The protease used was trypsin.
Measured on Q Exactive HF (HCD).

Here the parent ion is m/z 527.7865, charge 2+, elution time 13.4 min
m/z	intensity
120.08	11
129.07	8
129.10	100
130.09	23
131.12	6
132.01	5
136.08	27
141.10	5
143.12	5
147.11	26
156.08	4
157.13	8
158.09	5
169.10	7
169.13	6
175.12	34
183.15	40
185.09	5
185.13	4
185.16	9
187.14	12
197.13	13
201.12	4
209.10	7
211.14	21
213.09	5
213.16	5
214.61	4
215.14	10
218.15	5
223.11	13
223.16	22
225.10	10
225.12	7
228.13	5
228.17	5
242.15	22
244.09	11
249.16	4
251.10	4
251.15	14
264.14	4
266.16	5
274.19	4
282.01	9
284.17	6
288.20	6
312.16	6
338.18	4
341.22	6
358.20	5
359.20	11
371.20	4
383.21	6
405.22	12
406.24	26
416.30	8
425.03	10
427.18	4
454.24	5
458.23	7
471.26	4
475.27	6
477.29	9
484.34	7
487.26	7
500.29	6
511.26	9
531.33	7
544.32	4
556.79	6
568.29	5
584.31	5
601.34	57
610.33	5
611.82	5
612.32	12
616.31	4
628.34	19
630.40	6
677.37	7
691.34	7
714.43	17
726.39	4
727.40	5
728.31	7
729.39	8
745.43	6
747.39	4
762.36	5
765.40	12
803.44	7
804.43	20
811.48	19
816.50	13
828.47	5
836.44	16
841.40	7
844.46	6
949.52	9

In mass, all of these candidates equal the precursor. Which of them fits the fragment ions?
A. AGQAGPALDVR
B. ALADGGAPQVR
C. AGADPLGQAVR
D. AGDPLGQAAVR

Candidate D. Matched b and y ions per candidate: 4 for A, 3 for B, 3 for C and 10 for D.

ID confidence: 99%
Assignments: 175.12 y1+ +R | 274.19 y2+ +V | 544.32 y5+ +QAA | 601.34 y6+ +G | 714.43 y7+ +L | 811.48 y8+ +P | 406.24 y8++ | 129.07 b2+ +AG | 244.09 b3+ +D | 454.24 b5+ +PL | 158.09 y1-NH3+ | 584.31 y6-NH3+
Likely also present: KVIQYLAHVASSHK/3 at m/z 527.63, with 147.11 y1+ | 228.17 b2+ | 284.17 y2+ | 458.23 y4+ | 628.34 y6+ | 765.40 y7+ | 816.50 b7+ | 836.44 y8+ | 949.52 y9+